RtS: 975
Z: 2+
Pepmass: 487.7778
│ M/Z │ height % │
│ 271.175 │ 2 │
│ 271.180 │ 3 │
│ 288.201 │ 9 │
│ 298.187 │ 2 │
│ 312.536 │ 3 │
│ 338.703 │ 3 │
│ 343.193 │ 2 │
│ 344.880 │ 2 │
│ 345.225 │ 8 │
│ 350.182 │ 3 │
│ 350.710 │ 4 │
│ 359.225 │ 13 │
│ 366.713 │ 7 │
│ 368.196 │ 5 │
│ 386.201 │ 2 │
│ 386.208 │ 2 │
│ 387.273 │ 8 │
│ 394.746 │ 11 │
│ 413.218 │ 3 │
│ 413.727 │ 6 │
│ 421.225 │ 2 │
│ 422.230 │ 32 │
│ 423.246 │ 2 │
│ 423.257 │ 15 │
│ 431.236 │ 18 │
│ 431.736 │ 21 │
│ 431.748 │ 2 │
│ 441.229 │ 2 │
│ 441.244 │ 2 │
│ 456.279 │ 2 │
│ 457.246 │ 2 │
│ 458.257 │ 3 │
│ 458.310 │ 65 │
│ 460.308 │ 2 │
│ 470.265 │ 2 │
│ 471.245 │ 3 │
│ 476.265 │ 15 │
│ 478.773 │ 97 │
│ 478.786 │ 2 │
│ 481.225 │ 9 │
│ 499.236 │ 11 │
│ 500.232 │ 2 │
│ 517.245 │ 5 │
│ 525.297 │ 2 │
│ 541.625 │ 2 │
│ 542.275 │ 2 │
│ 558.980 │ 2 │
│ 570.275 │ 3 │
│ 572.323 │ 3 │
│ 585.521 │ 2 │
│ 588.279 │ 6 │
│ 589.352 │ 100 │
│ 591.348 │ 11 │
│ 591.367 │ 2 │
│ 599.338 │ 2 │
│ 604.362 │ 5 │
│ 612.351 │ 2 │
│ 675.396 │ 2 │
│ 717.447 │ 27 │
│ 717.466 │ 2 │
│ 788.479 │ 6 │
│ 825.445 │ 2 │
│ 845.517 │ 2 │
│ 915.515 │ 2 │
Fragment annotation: 288.201 [y2]; 387.273 [y3]; 458.310 [y4]; 589.352 [y5]; 717.447 [y6]; 359.225 [y6++]; 788.479 [y7]; 394.746 [y7++]; 845.517 [y8]; 423.257 [y8++]; 386.201 [b4]; 517.245 [b5]; 588.279 [b6]; 422.230 [b8++]; 271.175 [y2-NH3]; 572.323 [y5-NH3]; 350.710 [y6-NH3++]; 368.196 [b4-H2O]; 499.236 [b5-H2O]; 570.275 [b6-H2O]; 825.445 [b8-H2O]; 413.218 [b8-H2O++]; 478.773 [precursor-H2O++]; 458.257 [internal MAVR]
Best candidate: EGAKMAVRL
Probability correct: 99%
Also possible: n/a
Elemental formula: C41H75N13O12S
Explained intensity: 73%
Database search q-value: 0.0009
Precursor neutral mass: 973.541 Da
Residues the ladder does not order: none

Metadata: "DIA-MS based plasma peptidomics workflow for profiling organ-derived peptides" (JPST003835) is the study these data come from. Species: Mus musculus. Conditions of this sample: material: plasma; extract: endogenous peptide extract. Measurement was carried out with no protease digestion. Instrument for these spectra: timsTOF HT.